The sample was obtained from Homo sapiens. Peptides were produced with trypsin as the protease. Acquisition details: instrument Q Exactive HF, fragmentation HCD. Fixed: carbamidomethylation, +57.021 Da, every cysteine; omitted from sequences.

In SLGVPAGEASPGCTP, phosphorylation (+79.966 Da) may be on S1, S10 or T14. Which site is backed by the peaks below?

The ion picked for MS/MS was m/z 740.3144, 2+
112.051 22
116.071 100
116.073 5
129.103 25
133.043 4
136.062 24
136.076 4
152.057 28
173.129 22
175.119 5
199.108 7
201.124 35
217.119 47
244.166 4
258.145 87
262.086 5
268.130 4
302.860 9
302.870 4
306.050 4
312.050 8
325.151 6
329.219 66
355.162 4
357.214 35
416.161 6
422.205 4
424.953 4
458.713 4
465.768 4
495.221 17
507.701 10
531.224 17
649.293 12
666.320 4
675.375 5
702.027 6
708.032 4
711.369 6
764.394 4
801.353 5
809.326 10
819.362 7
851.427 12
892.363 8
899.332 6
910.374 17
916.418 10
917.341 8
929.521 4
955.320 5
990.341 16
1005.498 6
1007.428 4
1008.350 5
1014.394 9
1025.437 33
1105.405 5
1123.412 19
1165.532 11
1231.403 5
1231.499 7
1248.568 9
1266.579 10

Checked against y2 at 217.119 and y5 at 531.224: S10 fits, no fit for T14. Compatible with b2 at 201.124, b3 at 258.145 and b4 at 357.214: S10. Not compatible: S1. The site is S10: SLGVPAGEAS[Phospho]PGCTP.

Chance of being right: 0.99
Labelled peaks:
y1: 116.071
y2: 217.119
y5: 531.224
y9: 955.320
y11: 1123.412
b2: 201.124
b3: 258.145
b4: 357.214
b8: 711.369
y2-H2O: 199.108
y4-H2O: 416.161
y10-H2O: 1008.350
y11-H3PO4: 1025.437
y11-H2O: 1105.405
b9-H2O: 764.394
b10-H3PO4: 851.427
b12-H3PO4: 1005.498
b13-H3PO4: 1165.532
b14-H3PO4: 1266.579
a2: 173.129
a4: 329.219
int. CT: 262.086
int. PAGE: 355.162
imm C(cam): 133.043